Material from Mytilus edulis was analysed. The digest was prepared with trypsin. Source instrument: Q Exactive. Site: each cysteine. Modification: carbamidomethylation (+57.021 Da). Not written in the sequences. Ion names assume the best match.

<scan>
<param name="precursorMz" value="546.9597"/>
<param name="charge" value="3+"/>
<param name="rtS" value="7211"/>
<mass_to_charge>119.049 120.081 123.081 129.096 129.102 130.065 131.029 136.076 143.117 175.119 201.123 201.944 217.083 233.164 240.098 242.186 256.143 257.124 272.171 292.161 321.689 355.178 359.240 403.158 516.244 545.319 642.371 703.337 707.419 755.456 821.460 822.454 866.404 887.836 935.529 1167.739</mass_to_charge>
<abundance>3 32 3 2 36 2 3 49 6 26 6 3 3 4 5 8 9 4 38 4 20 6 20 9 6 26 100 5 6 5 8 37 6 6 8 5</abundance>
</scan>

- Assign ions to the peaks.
  175.119 [y1 +R], 359.240 [y3 +AI], 545.319 [y4 +W], 642.371 [y5 +P], 321.689 [y5^2+], 755.456 [y6 +L], 257.124 [b2 +QQ], 240.098 [b2-NH3], 403.158 [b3-NH3], 516.244 [b4-NH3], 703.337 [b6-H2O], 866.404 [b7-H2O], 201.123 [int. LS], 355.178 [int. PWA], 136.076 [imm. Y]

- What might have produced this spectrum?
    QQYLSTYLPWAIR	high

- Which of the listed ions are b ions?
  b2.

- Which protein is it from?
  Ubiquinone biosynthesis protein COQ4 homolog, mitochondrial (MEDL_19381, A0A8S3R9T7), residues 229 to 241.